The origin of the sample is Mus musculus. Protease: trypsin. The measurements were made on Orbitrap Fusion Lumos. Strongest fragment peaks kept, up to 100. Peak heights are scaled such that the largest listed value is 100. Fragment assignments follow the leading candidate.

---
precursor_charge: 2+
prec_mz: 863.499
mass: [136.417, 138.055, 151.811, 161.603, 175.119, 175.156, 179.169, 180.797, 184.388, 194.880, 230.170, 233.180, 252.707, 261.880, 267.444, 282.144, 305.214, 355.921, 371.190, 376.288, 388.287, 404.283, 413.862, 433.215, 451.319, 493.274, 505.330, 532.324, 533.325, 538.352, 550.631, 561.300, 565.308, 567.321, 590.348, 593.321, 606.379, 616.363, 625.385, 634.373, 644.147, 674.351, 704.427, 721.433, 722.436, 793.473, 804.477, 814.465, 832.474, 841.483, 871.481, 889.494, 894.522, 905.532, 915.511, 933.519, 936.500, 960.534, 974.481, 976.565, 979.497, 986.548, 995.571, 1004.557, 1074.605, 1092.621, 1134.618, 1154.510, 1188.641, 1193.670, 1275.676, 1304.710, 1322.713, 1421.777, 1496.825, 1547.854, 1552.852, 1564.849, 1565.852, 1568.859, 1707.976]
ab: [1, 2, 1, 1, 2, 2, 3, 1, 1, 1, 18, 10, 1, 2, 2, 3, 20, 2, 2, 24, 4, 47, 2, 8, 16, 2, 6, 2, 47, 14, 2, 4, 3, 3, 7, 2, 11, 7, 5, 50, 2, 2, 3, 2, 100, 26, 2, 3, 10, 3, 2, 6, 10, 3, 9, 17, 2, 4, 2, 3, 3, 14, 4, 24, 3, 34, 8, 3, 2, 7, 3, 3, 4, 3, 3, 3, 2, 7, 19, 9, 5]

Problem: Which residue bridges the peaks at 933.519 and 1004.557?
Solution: Between the peaks lies a gap of 71.038, matching alanine (A), for which the residue mass is 71.037.

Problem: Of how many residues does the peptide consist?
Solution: Residue count: 11.

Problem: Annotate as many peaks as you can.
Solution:
- y1+ +K(tmtpro), 451.319
- y2+ +S, 538.352
- y3+ +S, 625.385
- y4+ +P, 722.436
- y5+ +A, 793.473
- y6+ +T, 894.522
- y7+ +T, 995.571
- y8+ +P, 1092.621
- y9+ +T, 1193.670
- y10+ +E, 1322.713
- b1+ +(tmtpro)-V, 404.283
- b2+ +E, 533.325
- b3+ +T, 634.373
- b5+ +PT, 832.474
- b6+ +T, 933.519
- b7+ +A, 1004.557
- b9+ +PS, 1188.641
- b10+ +S, 1275.676
- y4-H2O+, 704.427
- y8-H2O+, 1074.605
- y10-H2O+, 1304.710
- b3-H2O+, 616.363
- b5-H2O+, 814.465
- b6-H2O+, 915.511
- b7-H2O+, 986.548
- a1+, 376.288
- a2+, 505.330
- a3+, 606.379
- a5+, 804.477
- a6+, 905.532
- a7+, 976.565
- internal PTTA, 371.190
- tag ion, 305.214

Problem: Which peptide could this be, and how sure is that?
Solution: (tmtpro)-VETPTTAPSSK(tmtpro) [99%]

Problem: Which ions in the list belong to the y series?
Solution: y1, y2, y3, y4, y5, y6, y7, y8, y9 and y10.

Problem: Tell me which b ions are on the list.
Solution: b1, b2, b3, b5, b6, b7, b9 and b10.